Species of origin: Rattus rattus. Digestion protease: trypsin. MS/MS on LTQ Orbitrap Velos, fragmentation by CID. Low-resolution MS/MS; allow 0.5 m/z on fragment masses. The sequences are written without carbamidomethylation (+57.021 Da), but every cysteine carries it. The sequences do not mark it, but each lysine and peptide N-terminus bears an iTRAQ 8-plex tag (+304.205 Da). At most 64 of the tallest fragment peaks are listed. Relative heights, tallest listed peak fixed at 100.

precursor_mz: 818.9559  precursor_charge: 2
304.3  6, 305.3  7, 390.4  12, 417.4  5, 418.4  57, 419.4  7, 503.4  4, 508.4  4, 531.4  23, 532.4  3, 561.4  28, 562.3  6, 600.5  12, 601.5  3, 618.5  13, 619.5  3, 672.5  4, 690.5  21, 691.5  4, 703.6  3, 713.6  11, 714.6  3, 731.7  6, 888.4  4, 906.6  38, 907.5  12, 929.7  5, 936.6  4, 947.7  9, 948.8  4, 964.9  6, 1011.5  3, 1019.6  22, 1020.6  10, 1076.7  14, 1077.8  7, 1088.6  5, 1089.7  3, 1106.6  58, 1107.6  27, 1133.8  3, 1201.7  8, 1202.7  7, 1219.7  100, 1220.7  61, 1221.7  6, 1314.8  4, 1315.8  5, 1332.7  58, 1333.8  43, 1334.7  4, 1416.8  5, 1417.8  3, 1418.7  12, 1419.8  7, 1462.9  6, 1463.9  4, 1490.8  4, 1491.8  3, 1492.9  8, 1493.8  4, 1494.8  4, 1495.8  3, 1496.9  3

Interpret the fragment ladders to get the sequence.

The 2+ precursor at m/z 818.9559 corresponds to a neutral mass of 1635.897 Da.

y series, C-terminal end first, starting from the mass of water plus a proton (19.018):
y2 304.3: +285.3 = perhaps E + R, or V + W (order unknown)
y3 417.4: +113.1 = L/I
y5 561.4: +144.0 = perhaps G + S (order unknown)
y6 690.5: +129.1 = E
y8 906.6: +216.1 = perhaps D + T, or E + S (order unknown)
y9 1019.6: +113.0 = L/I
y10 1106.6: +87.0 = S
y11 1219.7: +113.1 = L/I
Delta mass, final y ion to intact peptide (MH+): 417.2 = L/I with the terminal +304.21

b series, reading in from the N-terminus, initial value a proton (1.007):
b1 418.4: +417.4 = L/I with the terminal +304.21
b2 531.4: +113.0 = L/I
b3 618.5: +87.1 = S
b4 731.7: +113.2 = L/I
b6 947.7: +216.0 = perhaps D + T, or E + S (order unknown)
b7 1076.7: +129.0 = E
b8 1133.8: +57.1 = G
b ion 1462.9: +329.1 = an open gap
From the final b ion to the whole peptide (MH+ minus water): 156.0 = R

Between the cleavages of b 1133.8 and y 417.4, by the precursor mass: 86.7 = S
Between the cleavages of b 1462.9 and y 304.3, by the precursor mass: 129.3 = E

That gives LLSL[216.0 Da]EGSLER; these steps do not settle the rest. Mass does not tell L from I, so L stands for either.

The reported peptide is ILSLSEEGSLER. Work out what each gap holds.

The gap of 216.0 is SE, calculated 216.075.
Peptide mass: 1635.899 Da (calculated).

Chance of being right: 0.99
What each peak is: 304.3 y2 | 417.4 y3 | 561.4 y5 | 690.5 y6 | 906.6 y8 | 1019.6 y9 | 1106.6 y10 | 1219.7 y11 | 418.4 b1 | 531.4 b2 | 618.5 b3 | 731.7 b4 | 947.7 b6 | 1076.7 b7 | 1133.8 b8 | 1462.9 b11 | 672.5 y6-H2O | 1088.6 y10-H2O | 1201.7 y11-H2O | 600.5 b3-H2O | 713.6 b4-H2O | 929.7 b6-H2O | 1315.8 b10-H2O | 390.4 a1 | 503.4 a2 | 703.6 a4 | 419.4 b1 13C | 532.4 b2 13C | 562.3 y5 13C | 601.5 b3-H2O 13C | 619.5 b3 13C | 691.5 y6 13C | 907.5 y8 13C | 948.8 b6 13C | 1020.6 y9 13C | 1077.8 b7 13C | 1107.6 y10 13C | 1463.9 b11 13C